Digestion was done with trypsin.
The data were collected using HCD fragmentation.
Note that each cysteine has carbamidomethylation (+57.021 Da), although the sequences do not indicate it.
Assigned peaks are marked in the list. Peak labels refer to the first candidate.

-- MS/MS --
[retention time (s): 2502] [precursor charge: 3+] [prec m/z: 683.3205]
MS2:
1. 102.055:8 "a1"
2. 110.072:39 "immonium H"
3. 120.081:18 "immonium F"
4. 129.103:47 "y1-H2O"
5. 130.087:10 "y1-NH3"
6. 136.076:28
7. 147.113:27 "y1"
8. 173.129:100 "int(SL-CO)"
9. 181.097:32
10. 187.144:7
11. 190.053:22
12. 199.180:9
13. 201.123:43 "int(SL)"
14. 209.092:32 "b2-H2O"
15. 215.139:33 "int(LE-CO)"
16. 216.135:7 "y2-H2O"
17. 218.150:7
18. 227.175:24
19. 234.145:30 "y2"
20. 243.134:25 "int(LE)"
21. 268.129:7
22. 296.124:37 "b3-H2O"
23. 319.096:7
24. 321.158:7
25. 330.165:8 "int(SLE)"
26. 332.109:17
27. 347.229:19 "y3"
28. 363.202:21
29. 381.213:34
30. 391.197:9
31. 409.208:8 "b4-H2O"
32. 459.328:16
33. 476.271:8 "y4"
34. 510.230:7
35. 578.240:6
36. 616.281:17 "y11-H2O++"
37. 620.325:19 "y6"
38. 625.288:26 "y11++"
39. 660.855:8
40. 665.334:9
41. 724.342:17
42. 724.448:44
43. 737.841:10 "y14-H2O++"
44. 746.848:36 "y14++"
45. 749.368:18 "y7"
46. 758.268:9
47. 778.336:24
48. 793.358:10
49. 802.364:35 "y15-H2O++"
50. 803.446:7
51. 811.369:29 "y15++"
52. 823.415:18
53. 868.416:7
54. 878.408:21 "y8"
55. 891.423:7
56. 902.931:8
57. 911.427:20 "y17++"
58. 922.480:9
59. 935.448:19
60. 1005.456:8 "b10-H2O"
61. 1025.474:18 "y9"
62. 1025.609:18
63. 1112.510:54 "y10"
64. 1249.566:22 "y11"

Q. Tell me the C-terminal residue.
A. Lysine, K.

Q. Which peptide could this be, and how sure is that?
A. EPSLESGVHSFEEGSELSK 99%

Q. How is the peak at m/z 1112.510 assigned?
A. At m/z 1112.510 the ion is y10, which denotes the last 10 residues (SFEEGSELSK), charge 1+.

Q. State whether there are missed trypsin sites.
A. No missed sites.

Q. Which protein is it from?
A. Claspin (CLSPN, Q9HAW4, Homo sapiens), residues 251 to 269.

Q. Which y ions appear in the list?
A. y1, y2, y3, y4, y6, y7, y8, y9, y10, y11, y14, y15 and y17.